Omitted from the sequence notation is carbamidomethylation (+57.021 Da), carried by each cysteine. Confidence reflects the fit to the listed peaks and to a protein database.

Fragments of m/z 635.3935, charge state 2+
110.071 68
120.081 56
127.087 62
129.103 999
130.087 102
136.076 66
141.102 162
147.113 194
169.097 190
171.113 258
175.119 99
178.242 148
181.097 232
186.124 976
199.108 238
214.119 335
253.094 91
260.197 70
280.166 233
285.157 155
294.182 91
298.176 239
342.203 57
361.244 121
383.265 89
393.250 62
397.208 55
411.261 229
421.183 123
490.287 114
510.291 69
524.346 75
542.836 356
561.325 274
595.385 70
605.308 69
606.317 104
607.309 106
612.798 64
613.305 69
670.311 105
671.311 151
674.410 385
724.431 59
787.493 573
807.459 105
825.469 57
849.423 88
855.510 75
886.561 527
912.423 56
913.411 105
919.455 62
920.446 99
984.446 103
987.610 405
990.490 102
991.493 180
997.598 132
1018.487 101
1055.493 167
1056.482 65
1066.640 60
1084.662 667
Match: GKPTVIIAETIK (confidence 0.99)
Explained intensity: 65%; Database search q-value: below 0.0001; Measured neutral mass: 1268.772 Da; Order not shown by the fragments: G1-K2
Assigned peaks:
y1-H2O 129.103
y1-NH3 130.087
y1 147.113
b2-NH3 169.097
int. PT-CO 171.113
int. PT-H2O 181.097
b2 186.124
int. PT 199.108
y2 260.197
int. PTV-H2O 280.166
int. PTV 298.176
y3 361.244
int. PTVI 411.261
y4 490.287
int. PTVII 524.346
y10++ 542.836
y5 561.325
int. PTVIIA 595.385
y6 674.410
y7 787.493
y8 886.561
y9 987.610
y10 1084.662

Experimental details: Material from Moorella thermoacetica ATCC 39073 was analysed. Sample details: strain: ATCC 39073. Digest: trypsin. The mass spectrometer used was Orbitrap Fusion Lumos, with HCD as the fragmentation method.